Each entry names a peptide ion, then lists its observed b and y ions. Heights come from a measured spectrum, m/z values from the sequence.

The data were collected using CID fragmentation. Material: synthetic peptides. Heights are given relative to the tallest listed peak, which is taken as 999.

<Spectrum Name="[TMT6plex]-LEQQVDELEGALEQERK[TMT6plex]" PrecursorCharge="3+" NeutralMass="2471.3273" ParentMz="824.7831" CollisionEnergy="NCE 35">
<mz_array>266.69 331.21 343.25 376.28 395.24 459.76 472.30 516.31 532.38 551.82 580.34 600.36 644.86 661.42 728.41 765.92 789.48 827.48 872.97 918.52 937.00 942.51 1031.60 1049.04 1065.55 1071.55 1102.64 1159.66 1184.64 1288.71 1313.68 1370.70 1401.79 1441.74 1530.83 1554.82 1645.86 1683.86 1744.93 1940.97</mz_array>
<intensity_array>71 36 190 559 131 48 238 59 83 59 392 202 202 95 345 773 274 119 262 119 131 535 83 166 380 321 59 999 71 83 155 36 59 48 48 12 24 36 12 36</intensity_array>
<annotation>"y2²⁺" "y3²⁺" "b1" "y1" "y4²⁺" "y5²⁺" "b2" "y6²⁺" "y2" "y7²⁺" "y8²⁺" "b3" "y9²⁺" "y3" "b4" "y11²⁺" "y4" "b5" "y13²⁺" "y5" "y14²⁺" "b6" "y6" "b16²⁺" "y16²⁺" "b7" "y7" "y8" "b8" "y9" "b9" "b10" "y10" "b11" "y11" "b12" "y12" "b13" "y13" "b15"</annotation>
</Spectrum>

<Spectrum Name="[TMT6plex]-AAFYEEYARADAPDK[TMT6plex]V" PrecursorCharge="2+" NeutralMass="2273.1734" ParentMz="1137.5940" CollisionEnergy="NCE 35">
<mz_array>372.24 475.34 519.31 586.34 590.37 667.87 682.38 687.42 732.39 758.46 794.39 811.42 842.91 873.49 878.44 900.43 940.46 944.53 951.98 987.49 1079.05 1100.63 1103.52 1171.66 1174.56 1330.66 1334.73 1401.70 1463.77 1516.73 1587.76 1592.81 1755.88 1799.84 1902.94 1973.98</mz_array>
<intensity_array>35 388 71 47 35 24 200 129 24 811 35 94 12 71 24 411 176 59 12 47 118 35 71 35 59 71 82 94 59 999 129 35 35 364 24 24</intensity_array>
<annotation>"b2" "y2" "b3" "y9²⁺" "y3" "y10²⁺" "b4" "y4" "y11²⁺" "y5" "b12²⁺" "b5" "b13²⁺" "y6" "y13²⁺" "b14²⁺" "b6" "y7" "y14²⁺" "y15²⁺" "b15²⁺" "y8" "b7" "y9" "b8" "b9" "y10" "b10" "y11" "b11" "b12" "y12" "y13" "b14" "y14" "y15"</annotation>
</Spectrum>

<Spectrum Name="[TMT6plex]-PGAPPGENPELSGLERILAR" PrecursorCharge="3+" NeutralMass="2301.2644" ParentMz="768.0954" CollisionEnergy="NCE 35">
<mz_array>246.16 314.72 359.24 384.24 455.28 464.29 472.32 507.81 552.33 564.35 628.43 677.40 706.41 734.42 757.47 798.94 827.45 835.45 875.98 915.98 924.50 927.57 949.49 960.02 972.52 988.53 1014.61 1029.07 1064.58 1127.69 1175.59 1288.67 1353.78 1467.83 1674.85</mz_array>
<intensity_array>22 144 33 311 777 33 67 33 44 322 55 155 33 355 55 22 89 300 78 300 999 22 355 55 100 111 44 233 455 33 133 22 11 11 78</intensity_array>
<annotation>"y2" "y5²⁺" "y3" "b2" "b3" "y8²⁺" "y4" "y9²⁺" "b4" "y10²⁺" "y5" "y12²⁺" "b6" "y13²⁺" "y6" "y14²⁺" "y15²⁺" "b7" "y16²⁺" "b16²⁺" "y17²⁺" "y8" "b8" "y18²⁺" "b17²⁺" "y19²⁺" "y9" "b18²⁺" "b19²⁺" "y10" "b10" "b11" "y12" "y13" "b15"</annotation>
</Spectrum>

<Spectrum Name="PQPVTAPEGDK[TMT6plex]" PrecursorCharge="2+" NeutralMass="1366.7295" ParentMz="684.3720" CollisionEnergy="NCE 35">
<mz_array>226.12 323.17 376.28 387.71 422.24 423.23 473.76 491.30 523.29 548.32 571.82 594.32 635.85 677.37 774.42 820.42 845.46 946.50 992.47 1045.57 1142.63</mz_array>
<intensity_array>130 10 70 20 70 30 20 10 40 40 999 180 20 20 619 10 120 180 30 10 380</intensity_array>
<annotation>"b2" "b3" "y1" "y5²⁺" "b4" "y6²⁺" "y7²⁺" "y2" "b5" "y3" "y9²⁺" "b6" "y10²⁺" "y4" "y5" "b8" "y6" "y7" "b10" "y8" "y9"</annotation>
</Spectrum>